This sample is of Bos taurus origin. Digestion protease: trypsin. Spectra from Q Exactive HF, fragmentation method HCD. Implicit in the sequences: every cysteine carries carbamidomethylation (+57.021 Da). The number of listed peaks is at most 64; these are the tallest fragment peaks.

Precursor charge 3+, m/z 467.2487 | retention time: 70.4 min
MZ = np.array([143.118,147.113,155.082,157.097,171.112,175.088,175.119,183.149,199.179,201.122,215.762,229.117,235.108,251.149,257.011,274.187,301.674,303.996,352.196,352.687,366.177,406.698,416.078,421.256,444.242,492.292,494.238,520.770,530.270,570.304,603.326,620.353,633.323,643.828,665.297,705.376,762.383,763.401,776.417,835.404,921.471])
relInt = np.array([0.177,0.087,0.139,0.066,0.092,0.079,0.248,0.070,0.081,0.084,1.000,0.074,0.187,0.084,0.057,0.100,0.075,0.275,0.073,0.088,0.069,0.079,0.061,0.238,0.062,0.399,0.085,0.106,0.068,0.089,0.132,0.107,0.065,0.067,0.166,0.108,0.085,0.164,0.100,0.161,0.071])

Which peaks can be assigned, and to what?
175.119,y1 +R
274.187,y2 +V
421.256,y3 +F
492.292,y4 +A
620.353,y5 +Q
921.471,y8 +TAE
643.828,y11++ +DLH
229.117,b2 +LD
603.326,y5-NH3
520.770,y9-H2O++
762.383,b7-H2O
201.122,a2
352.196,int LHT
366.177,int DLH

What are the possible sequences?
LDLHTAEQAFVR
Match confidence: 0.99
Also possible: nothing close

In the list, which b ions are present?
b2.